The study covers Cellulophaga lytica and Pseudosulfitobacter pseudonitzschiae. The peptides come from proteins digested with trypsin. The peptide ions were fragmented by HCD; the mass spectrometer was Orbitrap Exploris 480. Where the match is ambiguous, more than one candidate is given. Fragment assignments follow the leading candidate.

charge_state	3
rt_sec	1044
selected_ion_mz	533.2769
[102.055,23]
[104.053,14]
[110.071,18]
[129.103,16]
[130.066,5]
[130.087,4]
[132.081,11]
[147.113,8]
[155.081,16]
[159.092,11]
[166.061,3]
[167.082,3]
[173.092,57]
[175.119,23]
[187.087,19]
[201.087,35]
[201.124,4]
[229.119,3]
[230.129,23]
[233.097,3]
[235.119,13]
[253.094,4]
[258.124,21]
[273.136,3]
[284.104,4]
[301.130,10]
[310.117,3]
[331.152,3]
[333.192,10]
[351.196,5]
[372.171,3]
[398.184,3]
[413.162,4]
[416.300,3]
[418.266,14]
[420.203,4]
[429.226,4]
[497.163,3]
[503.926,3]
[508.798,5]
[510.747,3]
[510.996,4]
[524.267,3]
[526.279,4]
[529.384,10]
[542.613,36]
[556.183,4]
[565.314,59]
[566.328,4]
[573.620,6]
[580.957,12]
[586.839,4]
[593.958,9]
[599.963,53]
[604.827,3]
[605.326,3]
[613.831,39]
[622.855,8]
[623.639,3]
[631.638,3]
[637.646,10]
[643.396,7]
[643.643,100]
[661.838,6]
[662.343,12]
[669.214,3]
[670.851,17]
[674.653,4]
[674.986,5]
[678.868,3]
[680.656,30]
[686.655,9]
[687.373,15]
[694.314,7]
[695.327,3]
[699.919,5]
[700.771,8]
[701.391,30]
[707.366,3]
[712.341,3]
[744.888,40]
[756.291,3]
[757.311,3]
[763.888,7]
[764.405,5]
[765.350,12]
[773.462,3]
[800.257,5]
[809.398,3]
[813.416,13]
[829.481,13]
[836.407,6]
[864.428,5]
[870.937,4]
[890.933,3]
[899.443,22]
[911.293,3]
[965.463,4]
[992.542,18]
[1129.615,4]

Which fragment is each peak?
y1: 147.113
y4: 418.266
y7: 701.391
y7 2+: 351.196
y8: 829.481
y9: 992.542
y10: 1129.615
y10 2+: 565.314
y11 2+: 613.831
y12 2+: 670.851
y13 2+: 763.888
b2: 258.124
b3: 372.171
y1-H2O: 129.103
y1-NH3: 130.087
y4-NH3 2+: 201.124
y11-H2O 2+: 604.827
y11-NH3 2+: 605.326
y12-H2O 2+: 661.838
y12-NH3 2+: 662.343
b9-H2O 2+: 524.267
a2: 230.129
int WNP: 398.184
int HYK: 429.226
int PHYK: 526.279
imm. H: 110.071
imm. W: 159.092

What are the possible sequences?
AWNPHYKPADTGLK
ID confidence: 0.99
Also possible: none in contention

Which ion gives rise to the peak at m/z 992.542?
m/z 992.542 corresponds to y9, i.e. the last 9 residues (YKPADTGLK), charge 1+.

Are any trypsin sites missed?
No missed cleavages.